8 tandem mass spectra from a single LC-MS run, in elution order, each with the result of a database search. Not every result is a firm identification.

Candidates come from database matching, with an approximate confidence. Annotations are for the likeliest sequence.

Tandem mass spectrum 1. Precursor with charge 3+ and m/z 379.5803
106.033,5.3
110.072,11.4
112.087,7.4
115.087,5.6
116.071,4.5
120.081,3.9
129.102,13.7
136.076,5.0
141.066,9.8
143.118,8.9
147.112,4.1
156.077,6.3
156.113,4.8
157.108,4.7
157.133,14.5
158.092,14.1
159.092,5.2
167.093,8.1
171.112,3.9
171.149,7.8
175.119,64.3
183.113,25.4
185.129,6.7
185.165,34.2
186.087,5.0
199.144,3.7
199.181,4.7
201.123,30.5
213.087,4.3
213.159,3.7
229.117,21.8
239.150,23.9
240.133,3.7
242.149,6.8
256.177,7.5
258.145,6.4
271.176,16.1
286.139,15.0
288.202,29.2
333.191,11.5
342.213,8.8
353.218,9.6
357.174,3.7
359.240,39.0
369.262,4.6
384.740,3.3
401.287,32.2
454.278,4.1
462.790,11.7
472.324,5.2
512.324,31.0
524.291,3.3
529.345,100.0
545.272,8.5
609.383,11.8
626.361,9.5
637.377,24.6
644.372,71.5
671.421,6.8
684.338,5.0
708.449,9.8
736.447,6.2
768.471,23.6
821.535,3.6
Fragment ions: 175.119 [y1 +R], 288.202 [y2 +L], 401.287 [y3 +L], 671.421 [y7], 768.471 [y8 +P], 384.740 [y8++], 256.177 [b2 +RV], 369.262 [b3 +L], 637.377 [b7], 736.447 [b8 +V], 157.108 [y1-H2O], 158.092 [y1-NH3], 271.176 [y2-NH3], 239.150 [b2-NH3], 120.081 [b2-NH3++], 609.383 [a7], 708.449 [a8], 112.087 [Imm-R-NH3]
Proposed peptide: RVLPGGGVLLR (confidence 99%)
Modified residues: none
Backbone bonds with an ion: 7 of 10

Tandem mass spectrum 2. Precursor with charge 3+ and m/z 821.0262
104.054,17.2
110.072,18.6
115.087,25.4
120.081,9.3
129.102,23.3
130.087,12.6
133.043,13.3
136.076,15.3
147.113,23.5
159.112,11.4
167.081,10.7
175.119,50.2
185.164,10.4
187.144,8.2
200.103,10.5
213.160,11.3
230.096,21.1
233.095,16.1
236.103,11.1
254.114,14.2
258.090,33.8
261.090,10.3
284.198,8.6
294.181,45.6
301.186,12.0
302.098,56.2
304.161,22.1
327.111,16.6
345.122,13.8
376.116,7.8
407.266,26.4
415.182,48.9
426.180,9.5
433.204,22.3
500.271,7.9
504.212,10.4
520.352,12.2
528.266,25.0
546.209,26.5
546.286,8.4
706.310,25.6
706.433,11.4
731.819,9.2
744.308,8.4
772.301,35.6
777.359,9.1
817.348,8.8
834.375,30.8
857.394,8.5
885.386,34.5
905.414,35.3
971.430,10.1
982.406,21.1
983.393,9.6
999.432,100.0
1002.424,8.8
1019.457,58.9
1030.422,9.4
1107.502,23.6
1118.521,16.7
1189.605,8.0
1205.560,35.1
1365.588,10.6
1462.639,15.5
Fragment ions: 175.119 [y1 +R], 304.161 [y2 +E], 433.204 [y3 +E], 546.286 [y4 +I], 706.310 [y5 +C[+57.0215]], 834.375 [y6 +Q], 905.414 [y7 +A], 1019.457 [y8 +N], 1118.521 [y9 +V], 1205.560 [y10 +S], 1365.588 [y11 +C[+57.0215]], 1462.639 [y12 +P], 731.819 [y12++], 546.209 [b4], 772.301 [b6 +PE], 885.386 [b7 +L], 999.432 [b8 +N], 817.348 [y6-NH3], 1002.424 [y8-NH3], 982.406 [b8-NH3], 744.308 [a6], 857.394 [a7], 971.430 [a8], 200.103 [int(AQ)], 230.096 [int(PC[+57.0215]-CO)], 258.090 [int(PC[+57.0215])], 327.111 [int(PC[+57.0215]S-H2O)], 345.122 [int(PC[+57.0215]S)], 133.043 [Imm-C(cam)]
Proposed peptide: NC[+57.0215]RN[+0.9840]PELNPC[+57.0215]SVNAQC[+57.0215]IEER (confidence 70%); alternatively N[+0.9840]C[+57.0215]RNPELNPC[+57.0215]SVNAQC[+57.0215]IEER (confidence 25%)

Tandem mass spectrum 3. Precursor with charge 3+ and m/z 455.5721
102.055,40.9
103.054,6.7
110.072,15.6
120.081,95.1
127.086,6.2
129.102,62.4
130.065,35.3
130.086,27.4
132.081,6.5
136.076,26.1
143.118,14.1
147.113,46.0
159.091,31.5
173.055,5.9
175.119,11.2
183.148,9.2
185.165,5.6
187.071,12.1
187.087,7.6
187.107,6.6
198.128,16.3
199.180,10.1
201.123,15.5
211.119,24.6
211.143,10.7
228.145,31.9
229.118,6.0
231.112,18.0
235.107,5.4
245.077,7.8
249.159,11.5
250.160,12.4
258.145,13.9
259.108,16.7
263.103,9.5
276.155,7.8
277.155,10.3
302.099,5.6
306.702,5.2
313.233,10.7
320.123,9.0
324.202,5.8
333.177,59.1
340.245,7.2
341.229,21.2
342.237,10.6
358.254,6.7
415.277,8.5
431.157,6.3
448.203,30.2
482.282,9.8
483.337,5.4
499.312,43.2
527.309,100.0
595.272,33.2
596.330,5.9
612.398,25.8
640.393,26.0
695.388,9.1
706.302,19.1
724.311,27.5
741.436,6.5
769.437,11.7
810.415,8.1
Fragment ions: 147.113 [y1 +K], 276.155 [y2 +E], 333.177 [y3 +G], 448.203 [y4 +D], 595.272 [y5 +F], 724.311 [y6 +E], 228.145 [b2 +AR], 341.229 [b3 +L], 527.309 [b4 +W], 640.393 [b5 +I], 769.437 [b6 +E], 129.102 [y1-H2O], 130.086 [y1-NH3], 258.145 [y2-H2O], 706.302 [y6-H2O], 211.119 [b2-NH3], 324.202 [b3-NH3], 313.233 [a3], 499.312 [a4], 612.398 [a5], 741.436 [a6], 173.055 [int(DG)], 187.071 [int(GE)], 235.107 [int(FD-CO)], 263.103 [int(FD)], 302.099 [int(DGE)], 320.123 [int(FDG)], 102.055 [Imm-E], 120.081 [Imm-F], 159.091 [Imm-W]
Proposed peptide: ARLWIEFDGEK with an M+1 precursor (confidence 99%)
Modified residues: none
Backbone bonds with an ion: 9 of 10

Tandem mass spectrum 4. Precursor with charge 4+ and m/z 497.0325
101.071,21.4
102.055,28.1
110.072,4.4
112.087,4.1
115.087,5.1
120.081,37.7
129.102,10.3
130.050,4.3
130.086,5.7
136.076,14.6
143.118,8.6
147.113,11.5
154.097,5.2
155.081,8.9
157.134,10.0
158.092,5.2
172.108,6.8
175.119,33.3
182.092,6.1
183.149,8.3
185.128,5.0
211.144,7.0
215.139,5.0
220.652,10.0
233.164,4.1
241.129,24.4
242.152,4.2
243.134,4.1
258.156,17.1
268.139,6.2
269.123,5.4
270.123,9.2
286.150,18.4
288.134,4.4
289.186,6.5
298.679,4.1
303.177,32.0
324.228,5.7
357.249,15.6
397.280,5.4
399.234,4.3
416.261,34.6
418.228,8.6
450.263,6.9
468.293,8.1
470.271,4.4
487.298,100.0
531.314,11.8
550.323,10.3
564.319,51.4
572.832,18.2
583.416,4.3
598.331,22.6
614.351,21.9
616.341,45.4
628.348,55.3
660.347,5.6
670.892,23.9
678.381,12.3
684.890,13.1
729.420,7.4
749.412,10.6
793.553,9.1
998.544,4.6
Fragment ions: 175.119 [y1 +R], 303.177 [y2 +Q], 416.261 [y3 +L], 487.298 [y4 +A], 616.341 [y5 +E], 729.420 [y6 +L], 258.156 [b2 +TR], 468.293 [b4 +PL], 298.679 [b5++ +Q], 450.263 [b7++ +FR], 564.319 [b9++ +VE], 628.348 [b10++ +Q], 684.890 [b11++ +L], 749.412 [b12++ +E], 158.092 [y1-NH3], 286.150 [y2-NH3], 399.234 [y3-NH3], 470.271 [y4-NH3], 598.331 [y5-H2O], 241.129 [b2-NH3], 157.134 [int(AL-CO)], 183.149 [int(PL-CO)], 185.128 [int(AL)], 211.144 [int(PL)], 215.139 [int(LE-CO)], 243.134 [int(LE)], 101.071 [Imm-Q], 102.055 [Imm-E], 112.087 [Imm-R-NH3], 120.081 [Imm-F]
Proposed peptide: TRPLQFRVEQLEALQR with an M+1 precursor (confidence 99%)
Modified residues: none
Backbone bonds with an ion: 11 of 15

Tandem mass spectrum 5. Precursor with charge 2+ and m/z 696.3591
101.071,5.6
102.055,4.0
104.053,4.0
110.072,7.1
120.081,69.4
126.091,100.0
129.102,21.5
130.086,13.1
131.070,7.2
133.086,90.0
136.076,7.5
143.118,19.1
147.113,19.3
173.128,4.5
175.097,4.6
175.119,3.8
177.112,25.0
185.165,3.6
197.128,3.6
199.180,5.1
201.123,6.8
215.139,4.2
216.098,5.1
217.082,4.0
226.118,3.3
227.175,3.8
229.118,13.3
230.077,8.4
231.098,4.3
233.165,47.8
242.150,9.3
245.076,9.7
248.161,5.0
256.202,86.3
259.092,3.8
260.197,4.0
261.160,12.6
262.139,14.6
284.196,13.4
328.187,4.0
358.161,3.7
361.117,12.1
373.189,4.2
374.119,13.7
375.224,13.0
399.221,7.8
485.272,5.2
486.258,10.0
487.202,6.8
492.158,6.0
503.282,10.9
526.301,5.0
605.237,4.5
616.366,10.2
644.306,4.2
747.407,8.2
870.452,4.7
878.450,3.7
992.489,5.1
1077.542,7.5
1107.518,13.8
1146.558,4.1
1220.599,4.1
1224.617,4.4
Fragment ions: 147.113 [y1 +K], 260.197 [y2 +L], 616.366 [y5 +RAE], 992.489 [y8 +SEC[+57.0215]], 1107.518 [y9 +D], 284.196 [b3 +IVA], 399.221 [b4 +D], 486.258 [b5 +S], 129.102 [y1-H2O], 130.086 [y1-NH3], 185.165 [a2], 256.202 [a3], 102.055 [Imm-E]
Proposed peptide: IVADSEC[+57.0215]RAELK with an M+1 precursor (confidence 40%)

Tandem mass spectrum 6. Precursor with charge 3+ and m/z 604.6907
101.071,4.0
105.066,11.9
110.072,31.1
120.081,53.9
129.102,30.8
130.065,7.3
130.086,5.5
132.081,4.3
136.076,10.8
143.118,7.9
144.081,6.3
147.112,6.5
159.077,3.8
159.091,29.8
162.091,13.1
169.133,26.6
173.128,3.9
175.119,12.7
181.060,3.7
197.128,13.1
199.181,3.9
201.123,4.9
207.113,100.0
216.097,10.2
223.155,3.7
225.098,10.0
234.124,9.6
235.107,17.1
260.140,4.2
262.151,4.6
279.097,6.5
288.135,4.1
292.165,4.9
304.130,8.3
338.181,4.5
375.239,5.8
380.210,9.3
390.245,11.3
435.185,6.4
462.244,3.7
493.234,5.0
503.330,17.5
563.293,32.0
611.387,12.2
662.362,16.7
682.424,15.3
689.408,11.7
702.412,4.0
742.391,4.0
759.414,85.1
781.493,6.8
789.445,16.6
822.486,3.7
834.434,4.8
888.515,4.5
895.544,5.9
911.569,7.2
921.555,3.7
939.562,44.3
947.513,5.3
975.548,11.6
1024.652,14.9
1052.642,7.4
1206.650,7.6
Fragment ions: 175.119 [y1 +R], 462.244 [y3 +TW], 563.293 [y4 +T], 662.362 [y5 +V], 759.414 [y6 +P], 380.210 [y6++], 611.387 [b5], 682.424 [b6 +A], 781.493 [b7 +V], 939.562 [b9 +TG], 1052.642 [b10 +I], 742.391 [y6-NH3], 921.555 [b9-H2O], 199.181 [a2], 911.569 [a9], 1024.652 [a10], 159.091 [Imm-W]
Proposed peptide: LIRIDAVTGIPVTTWR with an M+1 precursor (confidence 99%)
Modified residues: none
Backbone bonds with an ion: 9 of 15

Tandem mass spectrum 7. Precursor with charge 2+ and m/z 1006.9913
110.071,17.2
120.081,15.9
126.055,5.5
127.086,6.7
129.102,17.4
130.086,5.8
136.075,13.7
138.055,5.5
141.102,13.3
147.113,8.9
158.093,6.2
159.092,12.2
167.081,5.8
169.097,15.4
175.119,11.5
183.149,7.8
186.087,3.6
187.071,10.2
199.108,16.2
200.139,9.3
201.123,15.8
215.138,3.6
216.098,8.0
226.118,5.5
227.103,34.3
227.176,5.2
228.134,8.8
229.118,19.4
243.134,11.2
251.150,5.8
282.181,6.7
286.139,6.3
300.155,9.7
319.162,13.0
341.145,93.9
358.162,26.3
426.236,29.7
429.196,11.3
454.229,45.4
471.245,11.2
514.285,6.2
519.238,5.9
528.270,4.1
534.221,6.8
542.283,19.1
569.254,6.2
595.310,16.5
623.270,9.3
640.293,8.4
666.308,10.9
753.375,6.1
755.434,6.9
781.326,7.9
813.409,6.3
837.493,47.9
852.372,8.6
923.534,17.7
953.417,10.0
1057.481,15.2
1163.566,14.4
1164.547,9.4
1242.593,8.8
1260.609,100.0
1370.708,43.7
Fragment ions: 147.113 [y1 +K], 319.162 [y2 +D[+57.0215]], 519.238 [y4 +AE], 666.308 [y5 +F], 852.372 [y7 +AD], 953.417 [y8 +T], 1163.566 [y10 +PL], 1260.609 [y11 +P], 187.071 [b2 +DA], 300.155 [b3 +I], 640.293 [b6 +PEN], 753.375 [b7 +L], 129.102 [y1-H2O], 130.086 [y1-NH3], 1242.593 [y11-H2O], 623.270 [b6-NH3], 282.181 [int(AIP)], 341.145 [int(PEN)], 454.229 [int(IPEN)], 595.310 [int(PPLTAD)], 120.081 [Imm-F]
Proposed peptide: DAIPENLPPLTADFAED[+57.0215]K (confidence 70%)

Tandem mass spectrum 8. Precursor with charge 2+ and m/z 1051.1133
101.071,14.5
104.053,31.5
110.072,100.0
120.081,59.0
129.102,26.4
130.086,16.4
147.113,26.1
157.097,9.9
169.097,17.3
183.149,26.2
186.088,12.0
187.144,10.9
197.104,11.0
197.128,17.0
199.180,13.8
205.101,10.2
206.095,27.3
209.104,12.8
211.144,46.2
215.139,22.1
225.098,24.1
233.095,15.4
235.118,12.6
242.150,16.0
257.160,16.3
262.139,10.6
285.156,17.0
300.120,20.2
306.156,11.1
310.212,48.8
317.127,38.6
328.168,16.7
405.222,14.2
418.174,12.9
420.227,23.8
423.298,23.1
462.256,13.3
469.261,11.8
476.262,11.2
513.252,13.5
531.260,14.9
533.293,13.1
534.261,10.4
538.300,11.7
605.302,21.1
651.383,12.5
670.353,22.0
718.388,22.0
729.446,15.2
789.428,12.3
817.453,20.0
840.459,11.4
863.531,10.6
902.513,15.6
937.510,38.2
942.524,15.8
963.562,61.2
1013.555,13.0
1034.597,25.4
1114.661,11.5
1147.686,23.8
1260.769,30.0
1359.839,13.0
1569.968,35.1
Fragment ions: 147.113 [y1 +K], 729.446 [y7], 963.562 [y9 +PH], 1034.597 [y10 +A], 1147.686 [y11 +L], 1260.769 [y12 +I], 1359.839 [y13 +V], 1569.968 [y15 +PL], 215.139 [b2 +LT], 531.260 [b5 +MGQ], 840.459 [b8 +PLV], 129.102 [y1-H2O], 130.086 [y1-NH3], 197.128 [b2-H2O], 328.168 [b3-H2O], 513.252 [b5-H2O], 187.144 [a2], 306.156 [int(APH)], 310.212 [int(PLV)], 317.127 [int(MGQ)], 405.222 [int(PHAV)], 418.174 [int(TMGQ)], 423.298 [int(PLVI)], 605.302 [int(PHAVEA)], 101.071 [Imm-Q], 104.053 [Imm-M], 110.072 [Imm-H]
Proposed peptide: LTMGQPLVILAPHAVEALVK with an M+1 precursor (confidence 90%)
Modified residues: none
Backbone bonds with an ion: 9 of 19

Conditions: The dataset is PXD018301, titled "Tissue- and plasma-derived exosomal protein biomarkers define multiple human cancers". Species in the dataset: Homo sapiens and Mus musculus. Recorded for this sample: strain: Pan02 (pancreatic cancer cell line); material: exosomes from cell culture supernatant; extract: sequential ultracentrifugation, tryptic digest. The peptides come from proteins digested with trypsin. Method used for fragmentation: HCD.